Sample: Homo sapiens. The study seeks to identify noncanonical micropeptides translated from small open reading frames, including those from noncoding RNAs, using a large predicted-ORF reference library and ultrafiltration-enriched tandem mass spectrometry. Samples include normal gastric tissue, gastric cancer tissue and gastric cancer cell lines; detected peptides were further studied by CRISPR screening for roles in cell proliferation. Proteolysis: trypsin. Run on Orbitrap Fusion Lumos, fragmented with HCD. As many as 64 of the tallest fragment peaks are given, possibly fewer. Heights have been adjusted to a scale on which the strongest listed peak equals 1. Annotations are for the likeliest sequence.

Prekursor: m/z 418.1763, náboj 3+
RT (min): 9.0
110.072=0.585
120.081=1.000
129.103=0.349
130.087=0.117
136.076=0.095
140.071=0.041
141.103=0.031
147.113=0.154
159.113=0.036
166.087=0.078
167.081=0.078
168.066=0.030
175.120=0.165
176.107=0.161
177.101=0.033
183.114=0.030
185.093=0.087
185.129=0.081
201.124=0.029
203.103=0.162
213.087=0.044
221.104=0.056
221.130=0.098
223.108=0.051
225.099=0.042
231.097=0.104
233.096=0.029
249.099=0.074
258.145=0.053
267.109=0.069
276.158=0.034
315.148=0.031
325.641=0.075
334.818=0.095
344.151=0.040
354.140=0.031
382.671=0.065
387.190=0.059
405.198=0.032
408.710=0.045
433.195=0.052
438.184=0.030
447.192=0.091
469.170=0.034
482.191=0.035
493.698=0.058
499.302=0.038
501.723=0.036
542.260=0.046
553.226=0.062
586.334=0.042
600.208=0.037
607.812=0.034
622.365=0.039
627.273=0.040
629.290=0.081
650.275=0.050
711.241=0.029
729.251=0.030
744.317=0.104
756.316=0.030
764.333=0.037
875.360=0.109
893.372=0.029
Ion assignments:
147.113,y1
276.158,y2
405.198,y3
203.103,y3++
542.260,y4
629.290,y5
315.148,y5++
744.317,y6
875.360,y7
438.184,y7++
553.226,y9++
129.103,y1-H2O
130.087,y1-NH3
258.145,y2-H2O
387.190,y3-H2O
493.698,y8-H2O++
221.130,a2
213.087,int(TE-H2O)
225.099,int(SH)
231.097,int(TE)
249.099,int(HE-H2O)
267.109,int(HE)
354.140,int(SHE)
469.170,int(DSHE)
110.072,H immonium
120.081,F immonium
Candidate sequences: {"FTEMDSHEEK": "confident, 99%"}
Elemental formula: C52H77N13O21S | Mass error: -0.6 ppm | Share of listed intensity explained: 63% | Bonds covered: 8 of 9 | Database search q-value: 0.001 | Taxon: Homo sapiens | Peptide ends: one end was not made by the enzyme | Residues the ladder does not order: T2-E3